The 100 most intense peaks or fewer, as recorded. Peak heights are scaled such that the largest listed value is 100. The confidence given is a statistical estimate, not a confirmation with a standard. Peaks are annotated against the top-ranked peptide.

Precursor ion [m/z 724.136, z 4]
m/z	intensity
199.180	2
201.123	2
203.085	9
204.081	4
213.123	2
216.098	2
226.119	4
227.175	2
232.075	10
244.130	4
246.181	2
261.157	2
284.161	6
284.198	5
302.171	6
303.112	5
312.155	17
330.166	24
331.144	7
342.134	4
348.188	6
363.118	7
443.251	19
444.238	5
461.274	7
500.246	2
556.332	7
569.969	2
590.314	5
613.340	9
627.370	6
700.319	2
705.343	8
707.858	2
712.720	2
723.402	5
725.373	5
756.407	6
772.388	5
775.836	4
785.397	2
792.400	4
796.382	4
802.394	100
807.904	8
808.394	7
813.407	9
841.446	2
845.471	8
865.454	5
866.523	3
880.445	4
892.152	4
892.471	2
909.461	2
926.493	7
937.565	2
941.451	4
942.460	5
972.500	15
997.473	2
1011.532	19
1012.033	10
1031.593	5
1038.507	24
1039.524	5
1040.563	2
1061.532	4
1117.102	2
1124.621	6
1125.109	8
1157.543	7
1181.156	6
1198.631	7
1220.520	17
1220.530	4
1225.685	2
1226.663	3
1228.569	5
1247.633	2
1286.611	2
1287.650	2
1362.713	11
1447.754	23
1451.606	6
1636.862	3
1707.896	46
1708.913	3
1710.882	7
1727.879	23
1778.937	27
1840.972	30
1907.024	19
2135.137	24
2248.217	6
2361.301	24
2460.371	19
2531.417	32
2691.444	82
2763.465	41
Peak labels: 203.085 [b2] | 246.181 [y2] | 284.198 [int AVL] | 303.112 [int AC(cam)A] | 331.144 [int C(cam)AV] | 363.118 [b3] | 444.238 [y4-NH3] | 461.274 [y4] | 569.969 [y14(3+)] | 613.340 [y10(2+)] | 1011.532 [y17(2+)] | 1012.033 [y17(2+) 13C] | 1031.593 [y9] | 1061.532 [b18(2+)] | 1124.621 [y19(2+)] | 1181.156 [y20(2+)] | 1225.685 [y10] | 1362.713 [y11] | 1707.896 [y14] | 1708.913 [y14 13C] | 1778.937 [y15] | 1907.024 [y16] | 2135.137 [y18] | 2248.217 [y19] | 2361.301 [y20] | 2460.371 [y21] | 2531.417 [y22] | 2691.444 [y23]
Candidate: MAC(cam)AVLLLDKAPTFHH(cam)MQVLVNTVK, probable, 85%; alternatively something unlisted, outside chance, 15%
Modified residues: carbamidomethylation on C3 and carbamidomethylation on H16 | Calculated monoisotopic mass: 2892.5176 Da | Backbone bonds with an ion: 16 of 24 | Source protein: Vitellogenin (NEMVEDRAFT_v1g205229, A7S177) | Organism: Nematostella vectensis | Order not fixed by the main ion series: M1-A2, P12-F14, M17-Q18, V19-V21, N22-T23, V24-K25

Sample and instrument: The sample under study is from Nematostella vectensis. Proteins were cut into peptides with trypsin. Measurements were performed with Q Exactive as the instrument. Processing: isotope clusters collapsed and converted to charge 1; other peaks left as measured.